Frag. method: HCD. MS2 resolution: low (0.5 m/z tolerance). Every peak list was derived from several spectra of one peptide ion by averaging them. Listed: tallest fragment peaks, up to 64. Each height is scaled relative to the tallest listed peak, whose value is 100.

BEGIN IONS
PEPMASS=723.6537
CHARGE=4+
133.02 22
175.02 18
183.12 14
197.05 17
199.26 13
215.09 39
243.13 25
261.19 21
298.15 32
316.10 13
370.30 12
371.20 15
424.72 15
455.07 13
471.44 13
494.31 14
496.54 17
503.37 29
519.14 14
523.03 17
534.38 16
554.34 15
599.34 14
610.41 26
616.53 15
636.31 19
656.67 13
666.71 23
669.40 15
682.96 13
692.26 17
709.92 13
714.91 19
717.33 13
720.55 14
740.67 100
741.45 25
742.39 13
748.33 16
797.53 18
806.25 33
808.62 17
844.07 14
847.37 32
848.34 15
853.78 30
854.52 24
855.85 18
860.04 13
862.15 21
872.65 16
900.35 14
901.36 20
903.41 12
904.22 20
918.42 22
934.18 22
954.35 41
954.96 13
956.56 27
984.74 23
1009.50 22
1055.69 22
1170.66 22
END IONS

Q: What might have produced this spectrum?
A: IEFLIQQLTVNLPIVDHAGALHFFR - 99%

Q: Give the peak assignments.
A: 175.02: y1, 215.09: a2, 243.13: b2, 494.31: y13+++, 503.37: b4, 616.53: b5, 692.26: y12++, 740.67: y13++, 847.37: y7, 848.34: y7 M+1, 872.65: b7, 903.41: y16++, 918.42: y8, 954.35: y17++, 1055.69: y9, 1170.66: y10

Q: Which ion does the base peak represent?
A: Peak at m/z 740.67, assigned y13++: the last 13 residues (PIVDHAGALHFFR), charge 2+.

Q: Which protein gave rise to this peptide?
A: Cell division protein ZapD (zapD, P36680), residues 21 to 45.

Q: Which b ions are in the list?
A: b2, b4, b5 and b7.

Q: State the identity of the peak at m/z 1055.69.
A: m/z 1055.69 corresponds to y9, i.e. the last 9 residues (HAGALHFFR), charge 1+.